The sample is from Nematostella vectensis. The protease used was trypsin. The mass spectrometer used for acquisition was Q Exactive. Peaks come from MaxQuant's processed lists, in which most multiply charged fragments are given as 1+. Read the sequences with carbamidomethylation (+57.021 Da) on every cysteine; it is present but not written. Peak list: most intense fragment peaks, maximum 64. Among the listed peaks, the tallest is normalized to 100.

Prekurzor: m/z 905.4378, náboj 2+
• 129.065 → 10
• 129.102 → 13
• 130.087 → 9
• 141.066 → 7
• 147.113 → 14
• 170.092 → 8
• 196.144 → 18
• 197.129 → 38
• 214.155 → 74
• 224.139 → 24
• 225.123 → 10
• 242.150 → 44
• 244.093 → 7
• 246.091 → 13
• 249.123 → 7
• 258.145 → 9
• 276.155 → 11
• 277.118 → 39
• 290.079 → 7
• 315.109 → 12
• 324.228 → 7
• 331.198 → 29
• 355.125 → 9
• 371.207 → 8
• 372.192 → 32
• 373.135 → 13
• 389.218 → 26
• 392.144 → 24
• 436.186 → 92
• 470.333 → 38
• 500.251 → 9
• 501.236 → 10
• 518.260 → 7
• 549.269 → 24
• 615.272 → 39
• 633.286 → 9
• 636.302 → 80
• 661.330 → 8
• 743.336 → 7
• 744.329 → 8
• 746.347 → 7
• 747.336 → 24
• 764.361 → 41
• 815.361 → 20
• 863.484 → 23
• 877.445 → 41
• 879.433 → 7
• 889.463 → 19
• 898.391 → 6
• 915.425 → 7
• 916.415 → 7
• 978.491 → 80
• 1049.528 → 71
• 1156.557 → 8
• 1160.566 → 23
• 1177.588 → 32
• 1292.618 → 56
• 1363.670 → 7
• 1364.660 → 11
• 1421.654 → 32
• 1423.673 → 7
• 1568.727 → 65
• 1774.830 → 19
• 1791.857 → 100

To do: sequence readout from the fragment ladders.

The precursor sits at m/z 905.4378 with charge 2+, so the neutral mass is 1808.861 Da.

y series (read from the C-terminus; start 19.018, water plus a proton):
y1 147.113: +128.095 = K
y2 276.155: +129.042 = E
y3 436.186: +160.031 = C(+57.02)
y4 549.269: +113.083 = L/I
y5 636.302: +87.033 = S
y6 764.361: +128.059 = Q
y7 877.445: +113.084 = L/I
y8 978.491: +101.046 = T
y9 1049.528: +71.037 = A
y10 1177.588: +128.060 = Q
y11 1292.618: +115.030 = D
y12 1421.654: +129.036 = E
y13 1568.727: +147.073 = F
Beyond the last y ion, up to the whole peptide (MH+): 241.14 = a gap that could be L/I + Q

Stepping through the b ions from the N-terminus, beginning from a proton (1.007):
b2 242.150: +241.143 = a gap that could be L/I + Q
b3 389.218: +147.068 = F
b4 518.260: +129.042 = E
b5 633.286: +115.026 = D

That gives {241.143}FEDQATLQSLCEK; these steps do not settle the rest. L = Leu or Ile.

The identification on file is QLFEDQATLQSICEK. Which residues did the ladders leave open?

241.143 Da is QL, whose residues add up to 241.143.
Peptide mass: 1808.861 Da (calculated).

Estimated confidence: very high
Fragment annotation:
m/z 129.102: y1-H2O
m/z 130.087: y1-NH3
m/z 147.113: y1
m/z 214.155: a2
m/z 224.139: b2-H2O
m/z 225.123: b2-NH3
m/z 242.150: b2
m/z 244.093: internal DQ
m/z 249.123: internal FE-CO
m/z 258.145: y2-H2O
m/z 276.155: y2
m/z 277.118: internal FE
m/z 290.079: internal CE
m/z 355.125: internal EDQ-H2O
m/z 371.207: b3-H2O
m/z 372.192: b3-NH3
m/z 373.135: internal EDQ
m/z 389.218: b3
m/z 392.144: internal FED
m/z 436.186: y3
m/z 500.251: b4-H2O
m/z 501.236: b4-NH3
m/z 518.260: b4
m/z 549.269: y4
m/z 615.272: b5-H2O
m/z 633.286: b5
m/z 636.302: y5
m/z 743.336: b6-H2O
m/z 746.347: y6-H2O
m/z 747.336: y6-NH3
m/z 764.361: y6
m/z 815.361: b7-NH3
m/z 877.445: y7
m/z 915.425: b8-H2O
m/z 978.491: y8
m/z 1049.528: y9
m/z 1156.557: b10-H2O
m/z 1160.566: y10-NH3
m/z 1177.588: y10
m/z 1292.618: y11
m/z 1421.654: y12
m/z 1568.727: y13